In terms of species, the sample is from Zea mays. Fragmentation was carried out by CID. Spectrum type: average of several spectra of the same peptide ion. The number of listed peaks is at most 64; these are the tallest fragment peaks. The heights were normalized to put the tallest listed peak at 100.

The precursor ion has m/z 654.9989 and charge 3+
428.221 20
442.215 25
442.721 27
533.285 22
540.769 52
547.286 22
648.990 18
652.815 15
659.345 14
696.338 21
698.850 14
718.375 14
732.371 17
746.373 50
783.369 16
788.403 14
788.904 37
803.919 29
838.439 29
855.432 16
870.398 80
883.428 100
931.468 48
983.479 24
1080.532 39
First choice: RPLYESHPLSSFSWTR (confidence 99%)
Mods: none
Share of listed intensity explained: 72%
Residues whose order the peaks leave open: R1-E5, F12-R16
Peak assignments: 442.215 (b7++) | 442.721 (b7++ M+1) | 540.769 (y9++) | 547.286 (b9++) | 648.990 (prec-H2O+++) | 652.815 (y11++) | 659.345 (b5) | 696.338 (y5) | 698.850 (b12-H2O++) | 718.375 (a6) | 746.373 (b6) | 783.369 (y6) | 855.432 (a7) | 870.398 (y7) | 883.428 (b7) | 983.479 (y8) | 1080.532 (y9)